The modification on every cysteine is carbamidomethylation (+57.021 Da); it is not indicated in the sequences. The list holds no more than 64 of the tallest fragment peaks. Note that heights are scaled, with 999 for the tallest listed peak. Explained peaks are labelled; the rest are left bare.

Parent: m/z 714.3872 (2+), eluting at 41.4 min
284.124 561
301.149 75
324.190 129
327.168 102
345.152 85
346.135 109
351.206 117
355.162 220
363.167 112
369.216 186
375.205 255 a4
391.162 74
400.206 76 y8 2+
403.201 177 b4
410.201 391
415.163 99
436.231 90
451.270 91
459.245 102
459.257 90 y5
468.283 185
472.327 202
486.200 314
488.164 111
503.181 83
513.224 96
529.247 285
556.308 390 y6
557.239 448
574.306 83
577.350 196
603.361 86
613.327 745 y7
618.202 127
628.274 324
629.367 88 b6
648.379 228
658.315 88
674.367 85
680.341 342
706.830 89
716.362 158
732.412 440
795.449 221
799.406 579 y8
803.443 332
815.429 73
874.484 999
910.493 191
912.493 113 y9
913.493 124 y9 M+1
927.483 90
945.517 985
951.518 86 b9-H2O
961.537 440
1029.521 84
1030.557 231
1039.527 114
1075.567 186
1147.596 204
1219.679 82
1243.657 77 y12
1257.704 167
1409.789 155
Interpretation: LASMILWGPPGTGK
P(correct): 0.99
Modifications: none; Chemical formula: C66H106N16O17S; Calculated mass: 1426.7643 Da; Precursor error: -3.1 ppm; Matched intensity: 20%; Cleavages seen: 7 of 13; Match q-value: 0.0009; Protein match: Replication-associated recombination protein A (CCNA_01342, A0A0H3C719); Location: 52-65; Organism: Caulobacter vibrioides; Stretches of unproven order: L1-A2, S3-M4, P10-K14

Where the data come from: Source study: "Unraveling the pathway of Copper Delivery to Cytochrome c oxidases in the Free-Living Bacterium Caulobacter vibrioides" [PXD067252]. The specimen is from Caulobacter vibrioides NA1000. Recorded for this sample: strain: NA1000; material: whole cells. Peptides were produced with trypsin as the protease. Run on timsTOF Pro.